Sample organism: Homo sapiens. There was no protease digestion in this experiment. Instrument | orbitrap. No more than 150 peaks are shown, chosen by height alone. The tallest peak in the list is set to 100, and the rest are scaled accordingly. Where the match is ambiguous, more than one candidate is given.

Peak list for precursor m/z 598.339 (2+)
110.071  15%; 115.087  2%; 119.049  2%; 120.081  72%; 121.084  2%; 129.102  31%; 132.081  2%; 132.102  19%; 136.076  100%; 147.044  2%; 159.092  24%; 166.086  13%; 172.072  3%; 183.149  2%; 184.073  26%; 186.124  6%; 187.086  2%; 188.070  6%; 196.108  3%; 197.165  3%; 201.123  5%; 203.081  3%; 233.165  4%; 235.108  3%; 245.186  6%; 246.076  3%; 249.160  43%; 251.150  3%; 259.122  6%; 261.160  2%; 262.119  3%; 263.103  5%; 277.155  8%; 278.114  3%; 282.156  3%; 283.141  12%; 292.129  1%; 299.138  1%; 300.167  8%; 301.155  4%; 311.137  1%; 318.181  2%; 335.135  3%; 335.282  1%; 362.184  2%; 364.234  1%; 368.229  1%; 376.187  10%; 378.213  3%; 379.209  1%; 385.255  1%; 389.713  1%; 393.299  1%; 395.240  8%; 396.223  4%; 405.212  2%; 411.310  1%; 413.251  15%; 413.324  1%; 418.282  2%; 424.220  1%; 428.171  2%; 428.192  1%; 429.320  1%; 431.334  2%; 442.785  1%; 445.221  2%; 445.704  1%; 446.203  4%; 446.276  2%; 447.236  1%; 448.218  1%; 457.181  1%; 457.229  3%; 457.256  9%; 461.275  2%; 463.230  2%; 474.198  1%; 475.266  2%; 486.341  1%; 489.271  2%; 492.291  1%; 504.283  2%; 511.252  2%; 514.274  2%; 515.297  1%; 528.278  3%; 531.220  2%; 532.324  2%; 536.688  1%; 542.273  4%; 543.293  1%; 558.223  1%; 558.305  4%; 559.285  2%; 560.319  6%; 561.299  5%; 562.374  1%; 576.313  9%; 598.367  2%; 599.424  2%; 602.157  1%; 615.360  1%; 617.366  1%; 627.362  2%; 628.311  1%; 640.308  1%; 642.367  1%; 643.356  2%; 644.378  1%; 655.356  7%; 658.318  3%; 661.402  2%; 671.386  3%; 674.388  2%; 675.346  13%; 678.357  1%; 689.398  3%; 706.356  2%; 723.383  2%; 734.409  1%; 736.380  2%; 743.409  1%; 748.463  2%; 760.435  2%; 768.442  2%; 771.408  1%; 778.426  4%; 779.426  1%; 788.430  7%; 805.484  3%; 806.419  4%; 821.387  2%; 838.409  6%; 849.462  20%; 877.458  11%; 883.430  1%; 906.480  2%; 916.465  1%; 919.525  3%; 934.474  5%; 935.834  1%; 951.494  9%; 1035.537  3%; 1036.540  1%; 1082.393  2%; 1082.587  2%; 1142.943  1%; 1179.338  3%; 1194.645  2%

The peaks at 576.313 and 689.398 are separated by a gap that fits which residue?
Delta = 113.085; match: leucine or isoleucine (L/I) (residue mass 113.084).

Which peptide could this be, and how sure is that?
IYNGKLFDLL (prob. 99%)

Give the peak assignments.
132.102 (y1), 245.186 (y2), 748.463 (y6), 805.484 (y7), 919.525 (y8), 1082.587 (y9), 277.155 (b2), 448.218 (b4), 576.313 (b5), 689.398 (b6), 951.494 (b8), 489.271 (y4-H2O), 558.305 (b5-H2O), 559.285 (b5-NH3), 671.386 (b6-H2O), 934.474 (b8-NH3), 249.160 (a2), 661.402 (a6), 172.072 (NG internal), 186.124 (GK internal), 233.165 (LF-CO internal), 235.108 (FD-CO internal), 261.160 (LF internal), 263.103 (FD internal), 278.114 (YN internal), 300.167 (NGK internal), 335.135 (YNG internal), 376.187 (LFD internal), 413.251 (NGKL internal), 446.276 (GKLF internal), 463.230 (YNGK internal), 504.283 (KLFD internal), 120.081 (imm(F)), 136.076 (imm(Y)), 121.084 (imm(F) isotope)

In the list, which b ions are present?
b2, b4, b5, b6 and b8.

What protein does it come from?
Kinesin-like protein KIF2C (KIF2C, Q99661), residues 404 to 413.

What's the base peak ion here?
m/z 136.076 is labelled imm(Y), which refers to the immonium ion of tyrosine.

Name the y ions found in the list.
y1, y2, y6, y7, y8 and y9.